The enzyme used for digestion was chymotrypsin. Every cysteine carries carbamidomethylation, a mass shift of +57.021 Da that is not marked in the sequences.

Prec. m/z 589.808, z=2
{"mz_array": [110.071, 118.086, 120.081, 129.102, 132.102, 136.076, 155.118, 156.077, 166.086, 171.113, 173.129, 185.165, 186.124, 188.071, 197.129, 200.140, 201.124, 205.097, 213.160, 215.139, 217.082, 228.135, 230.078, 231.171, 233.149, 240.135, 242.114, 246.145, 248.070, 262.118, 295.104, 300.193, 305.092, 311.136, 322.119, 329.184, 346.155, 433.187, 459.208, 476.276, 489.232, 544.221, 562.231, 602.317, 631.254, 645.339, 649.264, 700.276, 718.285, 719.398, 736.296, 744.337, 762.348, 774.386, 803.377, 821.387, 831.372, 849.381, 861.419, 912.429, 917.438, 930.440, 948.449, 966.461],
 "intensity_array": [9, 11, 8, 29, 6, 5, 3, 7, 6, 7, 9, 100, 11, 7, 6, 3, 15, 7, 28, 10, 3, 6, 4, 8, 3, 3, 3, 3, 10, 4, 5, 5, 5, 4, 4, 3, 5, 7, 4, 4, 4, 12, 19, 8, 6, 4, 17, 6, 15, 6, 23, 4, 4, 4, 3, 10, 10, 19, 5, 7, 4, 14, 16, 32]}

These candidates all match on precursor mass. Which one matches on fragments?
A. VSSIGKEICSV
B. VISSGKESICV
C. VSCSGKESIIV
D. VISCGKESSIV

D; VISCGKESSIV. Ion matches (b and y): 1 for A, 4 for B, 3 for C and 10 for D.

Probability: 0.99
Labelled peaks:
185.17	a2
966.46	y9
213.16	b2
948.45	b9
930.44	b9-H2O
118.09	y1
231.17	y2
433.19	int. SCGK
719.40	y7
346.16	int. CGK
300.19	b3
861.42	b8
305.09	int. SCG
774.39	b7
645.34	b6